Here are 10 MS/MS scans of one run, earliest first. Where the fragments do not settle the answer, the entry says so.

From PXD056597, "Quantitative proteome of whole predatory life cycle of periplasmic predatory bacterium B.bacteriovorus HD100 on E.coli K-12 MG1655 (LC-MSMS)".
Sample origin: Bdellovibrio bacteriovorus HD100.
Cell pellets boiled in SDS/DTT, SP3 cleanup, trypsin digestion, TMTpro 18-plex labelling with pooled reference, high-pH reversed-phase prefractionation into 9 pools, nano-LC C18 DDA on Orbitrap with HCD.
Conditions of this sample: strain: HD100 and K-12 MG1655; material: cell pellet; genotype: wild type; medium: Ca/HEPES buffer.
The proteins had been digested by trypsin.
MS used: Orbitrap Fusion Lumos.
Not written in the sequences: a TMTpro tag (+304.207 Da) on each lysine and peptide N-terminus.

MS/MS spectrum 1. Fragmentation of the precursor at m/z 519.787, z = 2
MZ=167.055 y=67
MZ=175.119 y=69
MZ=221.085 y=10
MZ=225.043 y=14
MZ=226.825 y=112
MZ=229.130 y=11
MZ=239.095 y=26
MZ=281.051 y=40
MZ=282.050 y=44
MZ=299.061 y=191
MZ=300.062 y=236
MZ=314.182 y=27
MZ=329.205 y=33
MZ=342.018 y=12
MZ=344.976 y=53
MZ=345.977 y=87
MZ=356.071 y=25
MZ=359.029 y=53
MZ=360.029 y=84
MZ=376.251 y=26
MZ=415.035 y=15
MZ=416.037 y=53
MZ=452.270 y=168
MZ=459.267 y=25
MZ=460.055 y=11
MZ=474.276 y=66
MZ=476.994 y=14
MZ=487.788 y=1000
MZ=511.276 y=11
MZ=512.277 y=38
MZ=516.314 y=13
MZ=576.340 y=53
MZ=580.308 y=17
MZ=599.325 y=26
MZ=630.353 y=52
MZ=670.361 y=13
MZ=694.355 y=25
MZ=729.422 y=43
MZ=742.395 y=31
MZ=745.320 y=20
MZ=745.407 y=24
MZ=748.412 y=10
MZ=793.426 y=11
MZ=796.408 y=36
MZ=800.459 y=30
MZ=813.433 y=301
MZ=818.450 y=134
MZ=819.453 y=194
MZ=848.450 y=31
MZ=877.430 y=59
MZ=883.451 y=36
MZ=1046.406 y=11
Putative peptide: AGM(ox)NVAR
Reliability: highly likely
Calculated monoisotopic mass: 1037.5613 Da | Bonds covered: 5 of 6 | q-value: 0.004
Interpreted peaks: 175.12: y1; 229.13: y2-NH3; 376.25: b1; 459.27: y4; 487.79: precursor-CH4SO²⁺; 511.28: precursor-NH3²⁺; 580.31: b3; 599.33: y6-CH4SO; 630.35: b4-CH4SO; 694.36: b4; 729.42: b5-CH4SO; 793.43: b5; 800.46: b6-CH4SO

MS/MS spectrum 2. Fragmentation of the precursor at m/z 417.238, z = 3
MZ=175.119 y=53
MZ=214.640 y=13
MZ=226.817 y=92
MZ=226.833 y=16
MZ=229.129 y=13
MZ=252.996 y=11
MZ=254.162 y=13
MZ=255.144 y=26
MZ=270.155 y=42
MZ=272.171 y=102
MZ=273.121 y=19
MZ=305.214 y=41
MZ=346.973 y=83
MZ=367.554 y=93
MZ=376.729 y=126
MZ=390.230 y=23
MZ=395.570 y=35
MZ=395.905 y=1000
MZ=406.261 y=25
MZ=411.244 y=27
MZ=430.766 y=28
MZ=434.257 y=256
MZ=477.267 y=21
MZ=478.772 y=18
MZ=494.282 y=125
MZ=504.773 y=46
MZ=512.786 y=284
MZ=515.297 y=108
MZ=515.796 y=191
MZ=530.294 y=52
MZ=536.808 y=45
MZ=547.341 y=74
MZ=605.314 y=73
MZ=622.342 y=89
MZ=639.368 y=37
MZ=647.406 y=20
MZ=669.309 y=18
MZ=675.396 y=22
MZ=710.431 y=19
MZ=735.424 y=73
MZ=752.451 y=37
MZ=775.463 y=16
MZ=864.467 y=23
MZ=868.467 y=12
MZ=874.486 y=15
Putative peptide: EIQM(ox)RPR
Reliability: almost certain
Calculated monoisotopic mass: 1248.6933 Da | Bonds covered: 6 of 6 | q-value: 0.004
Interpreted peaks: 175.12: y1; 214.64: y3²⁺; 254.16: y2-H2O; 255.14: y2-NH3; 272.17: y2; 305.21: cleaved tag; 395.91: precursor-CH4SO³⁺; 406.26: a1; 411.24: y3-NH3; 434.26: b1; 547.34: b2; 639.37: y5-CH4SO; 647.41: a3; 675.40: b3; 752.45: y6-CH4SO

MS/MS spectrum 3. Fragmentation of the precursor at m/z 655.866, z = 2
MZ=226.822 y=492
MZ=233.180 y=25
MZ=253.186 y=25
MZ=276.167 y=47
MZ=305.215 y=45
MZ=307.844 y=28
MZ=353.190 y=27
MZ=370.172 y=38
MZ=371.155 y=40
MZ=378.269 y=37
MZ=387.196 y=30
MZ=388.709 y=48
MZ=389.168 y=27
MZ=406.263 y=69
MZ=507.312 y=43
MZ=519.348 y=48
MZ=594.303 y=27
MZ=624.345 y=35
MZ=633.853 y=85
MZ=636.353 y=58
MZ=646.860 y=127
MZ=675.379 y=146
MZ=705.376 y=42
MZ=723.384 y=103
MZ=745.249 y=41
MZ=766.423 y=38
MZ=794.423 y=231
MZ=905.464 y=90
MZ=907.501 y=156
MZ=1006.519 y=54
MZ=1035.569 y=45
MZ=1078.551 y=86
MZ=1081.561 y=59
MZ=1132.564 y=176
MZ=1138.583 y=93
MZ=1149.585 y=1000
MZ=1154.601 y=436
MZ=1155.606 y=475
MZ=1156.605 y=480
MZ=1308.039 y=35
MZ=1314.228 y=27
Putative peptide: TTESALQTR
Reliability: almost certain
Calculated monoisotopic mass: 1309.7162 Da | Bonds covered: 7 of 8 | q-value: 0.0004
Interpreted peaks: 276.17: y2; 305.22: cleaved tag; 378.27: a1; 387.20: y3-NH3; 389.17: internal TESA; 406.26: b1; 507.31: b2; 636.35: b3; 646.86: precursor-H2O²⁺; 675.38: y6; 705.38: b4-H2O; 723.38: b4; 766.42: a5; 794.42: b5; 905.46: y8; 907.50: b6; 1035.57: b7

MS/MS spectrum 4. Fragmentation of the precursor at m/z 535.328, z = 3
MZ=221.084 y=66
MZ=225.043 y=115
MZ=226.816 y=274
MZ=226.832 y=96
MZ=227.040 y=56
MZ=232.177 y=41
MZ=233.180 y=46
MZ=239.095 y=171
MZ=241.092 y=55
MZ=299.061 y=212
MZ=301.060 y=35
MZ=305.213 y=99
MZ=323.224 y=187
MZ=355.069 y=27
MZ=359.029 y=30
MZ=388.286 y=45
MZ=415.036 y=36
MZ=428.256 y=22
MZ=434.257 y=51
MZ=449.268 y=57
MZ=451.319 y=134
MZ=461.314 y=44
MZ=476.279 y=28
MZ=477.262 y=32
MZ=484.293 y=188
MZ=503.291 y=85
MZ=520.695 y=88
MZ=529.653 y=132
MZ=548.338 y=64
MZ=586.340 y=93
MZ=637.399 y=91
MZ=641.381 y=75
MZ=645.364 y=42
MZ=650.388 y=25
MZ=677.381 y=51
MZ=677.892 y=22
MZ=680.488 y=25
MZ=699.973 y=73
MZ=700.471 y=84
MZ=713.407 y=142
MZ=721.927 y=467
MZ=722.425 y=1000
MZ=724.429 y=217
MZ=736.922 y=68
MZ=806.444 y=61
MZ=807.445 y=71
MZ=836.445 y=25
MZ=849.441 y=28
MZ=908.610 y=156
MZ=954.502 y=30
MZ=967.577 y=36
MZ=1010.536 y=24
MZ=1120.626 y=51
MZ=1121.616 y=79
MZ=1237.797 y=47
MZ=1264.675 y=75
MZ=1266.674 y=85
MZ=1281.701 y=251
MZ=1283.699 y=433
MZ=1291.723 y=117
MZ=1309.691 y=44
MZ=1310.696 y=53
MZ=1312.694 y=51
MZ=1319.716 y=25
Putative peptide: unidentified

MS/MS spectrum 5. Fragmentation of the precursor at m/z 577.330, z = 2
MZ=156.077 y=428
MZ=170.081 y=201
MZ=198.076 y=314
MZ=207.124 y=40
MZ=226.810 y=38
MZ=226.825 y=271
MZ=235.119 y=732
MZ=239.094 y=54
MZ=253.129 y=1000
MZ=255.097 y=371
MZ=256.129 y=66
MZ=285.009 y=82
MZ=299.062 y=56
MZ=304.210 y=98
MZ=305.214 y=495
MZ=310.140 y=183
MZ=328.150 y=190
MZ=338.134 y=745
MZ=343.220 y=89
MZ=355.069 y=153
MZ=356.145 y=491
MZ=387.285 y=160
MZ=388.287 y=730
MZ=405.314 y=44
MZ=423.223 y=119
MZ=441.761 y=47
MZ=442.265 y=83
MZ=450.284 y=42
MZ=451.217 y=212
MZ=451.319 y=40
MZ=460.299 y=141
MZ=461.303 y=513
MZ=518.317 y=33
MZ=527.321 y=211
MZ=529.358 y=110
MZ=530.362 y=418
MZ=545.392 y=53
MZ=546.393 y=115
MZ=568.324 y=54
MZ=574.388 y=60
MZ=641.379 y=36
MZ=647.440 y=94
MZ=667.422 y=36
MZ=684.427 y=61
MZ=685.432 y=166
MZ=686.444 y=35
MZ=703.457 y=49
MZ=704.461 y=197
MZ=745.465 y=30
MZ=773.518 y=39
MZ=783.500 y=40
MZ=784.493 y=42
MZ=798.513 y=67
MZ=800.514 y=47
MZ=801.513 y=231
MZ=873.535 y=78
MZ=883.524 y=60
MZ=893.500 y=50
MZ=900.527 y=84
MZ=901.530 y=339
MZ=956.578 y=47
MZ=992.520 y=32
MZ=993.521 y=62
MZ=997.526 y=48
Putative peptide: unidentified

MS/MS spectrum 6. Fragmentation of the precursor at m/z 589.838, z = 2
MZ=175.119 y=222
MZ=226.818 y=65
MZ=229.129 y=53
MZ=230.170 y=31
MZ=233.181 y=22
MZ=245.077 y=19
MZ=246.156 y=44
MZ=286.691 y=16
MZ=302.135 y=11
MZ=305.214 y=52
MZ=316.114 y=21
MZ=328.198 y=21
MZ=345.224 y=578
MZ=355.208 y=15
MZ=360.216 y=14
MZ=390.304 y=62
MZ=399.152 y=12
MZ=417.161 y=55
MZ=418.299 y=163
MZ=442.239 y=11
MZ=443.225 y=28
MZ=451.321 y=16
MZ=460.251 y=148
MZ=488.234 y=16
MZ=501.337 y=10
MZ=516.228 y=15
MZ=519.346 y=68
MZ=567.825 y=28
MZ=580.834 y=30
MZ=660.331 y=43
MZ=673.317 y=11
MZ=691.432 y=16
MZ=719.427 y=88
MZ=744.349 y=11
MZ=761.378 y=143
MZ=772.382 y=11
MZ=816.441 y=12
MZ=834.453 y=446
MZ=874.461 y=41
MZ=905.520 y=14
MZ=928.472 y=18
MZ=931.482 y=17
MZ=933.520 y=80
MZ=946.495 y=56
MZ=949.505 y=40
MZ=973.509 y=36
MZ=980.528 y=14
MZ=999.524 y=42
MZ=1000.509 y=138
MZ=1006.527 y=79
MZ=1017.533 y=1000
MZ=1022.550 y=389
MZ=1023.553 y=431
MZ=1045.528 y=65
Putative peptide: ITAEDVAR
Reliability: highly likely
Calculated monoisotopic mass: 1177.6627 Da | Bonds covered: 6 of 7 | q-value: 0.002
Interpreted peaks: 175.12: y1; 229.13: y2-NH3; 245.08: internal ED; 246.16: y2; 302.14: internal TAE; 305.21: cleaved tag; 316.11: internal AED; 328.20: y3-NH3; 345.22: y3; 390.30: a1; 417.16: internal TAED; 418.30: b1; 442.24: y4-H2O; 443.23: y4-NH3; 460.25: y4; 501.34: b2-H2O; 519.35: b2; 580.83: precursor-H2O²⁺; 660.33: y6; 691.43: a4; 719.43: b4; 744.35: y7-NH3; 761.38: y7; 816.44: b5-H2O; 834.45: b5; 905.52: a6; 933.52: b6

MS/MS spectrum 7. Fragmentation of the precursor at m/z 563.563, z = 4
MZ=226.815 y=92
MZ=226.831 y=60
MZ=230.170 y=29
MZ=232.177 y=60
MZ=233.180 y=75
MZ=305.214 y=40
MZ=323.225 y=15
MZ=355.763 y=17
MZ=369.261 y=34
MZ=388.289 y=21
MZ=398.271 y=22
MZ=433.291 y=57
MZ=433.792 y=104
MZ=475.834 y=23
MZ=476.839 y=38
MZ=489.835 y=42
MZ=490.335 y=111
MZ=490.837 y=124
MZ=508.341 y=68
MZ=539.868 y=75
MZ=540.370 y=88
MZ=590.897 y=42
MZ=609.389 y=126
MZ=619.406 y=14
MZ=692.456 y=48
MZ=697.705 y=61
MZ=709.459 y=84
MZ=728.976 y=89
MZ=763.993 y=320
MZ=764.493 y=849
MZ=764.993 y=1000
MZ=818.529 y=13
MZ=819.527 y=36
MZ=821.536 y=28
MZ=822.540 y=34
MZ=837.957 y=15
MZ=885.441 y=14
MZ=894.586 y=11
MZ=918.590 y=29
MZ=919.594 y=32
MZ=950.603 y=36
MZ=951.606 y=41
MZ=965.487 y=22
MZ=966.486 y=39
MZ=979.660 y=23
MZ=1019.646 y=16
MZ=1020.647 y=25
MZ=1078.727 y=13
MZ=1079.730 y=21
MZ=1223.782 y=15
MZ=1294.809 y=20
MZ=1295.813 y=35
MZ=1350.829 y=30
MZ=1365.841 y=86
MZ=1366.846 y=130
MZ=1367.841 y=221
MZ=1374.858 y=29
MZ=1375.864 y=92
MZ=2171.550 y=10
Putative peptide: unassigned

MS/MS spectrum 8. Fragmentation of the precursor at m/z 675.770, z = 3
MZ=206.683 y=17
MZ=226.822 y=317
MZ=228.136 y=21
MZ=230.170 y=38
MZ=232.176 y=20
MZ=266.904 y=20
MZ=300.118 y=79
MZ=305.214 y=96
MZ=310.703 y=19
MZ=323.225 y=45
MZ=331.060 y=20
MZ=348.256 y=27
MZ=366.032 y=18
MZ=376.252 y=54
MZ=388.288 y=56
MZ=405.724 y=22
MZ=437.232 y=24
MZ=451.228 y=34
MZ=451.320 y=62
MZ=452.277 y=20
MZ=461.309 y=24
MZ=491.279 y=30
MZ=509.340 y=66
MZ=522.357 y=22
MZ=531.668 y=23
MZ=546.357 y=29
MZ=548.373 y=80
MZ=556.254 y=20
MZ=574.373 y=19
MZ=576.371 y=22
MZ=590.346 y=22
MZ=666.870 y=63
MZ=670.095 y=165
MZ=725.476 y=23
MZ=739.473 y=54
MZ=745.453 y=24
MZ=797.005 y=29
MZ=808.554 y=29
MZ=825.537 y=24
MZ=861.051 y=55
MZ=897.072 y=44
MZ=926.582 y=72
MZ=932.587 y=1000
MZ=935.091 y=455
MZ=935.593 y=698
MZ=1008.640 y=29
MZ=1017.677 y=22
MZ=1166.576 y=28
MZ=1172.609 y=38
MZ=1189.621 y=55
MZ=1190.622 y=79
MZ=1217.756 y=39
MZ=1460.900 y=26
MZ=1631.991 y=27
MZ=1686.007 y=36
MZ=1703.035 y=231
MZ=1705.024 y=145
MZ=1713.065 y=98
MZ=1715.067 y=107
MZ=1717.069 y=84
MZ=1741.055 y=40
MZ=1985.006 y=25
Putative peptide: AKAESLLRPK
Reliability: highly likely
Calculated monoisotopic mass: 2024.2928 Da | Bonds covered: 5 of 9 | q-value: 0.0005
Interpreted peaks: 305.21: cleaved tag; 348.26: a1; 376.25: b1; 451.32: y1; 509.34: y6²⁺; 548.37: y2; 670.10: precursor-NH3³⁺; 739.47: b8²⁺; 808.55: b2; 825.54: y9²⁺; 1008.64: b4; 1017.68: y6; 1217.76: y8; 1460.90: b8-NH3

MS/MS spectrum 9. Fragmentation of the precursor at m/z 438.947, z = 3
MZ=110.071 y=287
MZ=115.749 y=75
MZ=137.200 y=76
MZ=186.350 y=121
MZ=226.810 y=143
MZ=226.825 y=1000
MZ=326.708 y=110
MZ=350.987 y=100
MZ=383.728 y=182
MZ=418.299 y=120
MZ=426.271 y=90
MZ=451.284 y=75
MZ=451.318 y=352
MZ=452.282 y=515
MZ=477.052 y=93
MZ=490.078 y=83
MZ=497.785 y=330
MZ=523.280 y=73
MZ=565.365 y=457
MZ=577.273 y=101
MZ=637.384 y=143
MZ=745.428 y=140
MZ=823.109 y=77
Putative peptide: unidentified

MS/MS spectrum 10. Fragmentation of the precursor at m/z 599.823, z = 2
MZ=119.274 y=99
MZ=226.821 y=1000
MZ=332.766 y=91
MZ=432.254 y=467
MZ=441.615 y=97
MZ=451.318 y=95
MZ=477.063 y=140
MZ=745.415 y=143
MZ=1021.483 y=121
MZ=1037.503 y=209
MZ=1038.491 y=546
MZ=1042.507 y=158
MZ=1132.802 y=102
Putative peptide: unidentified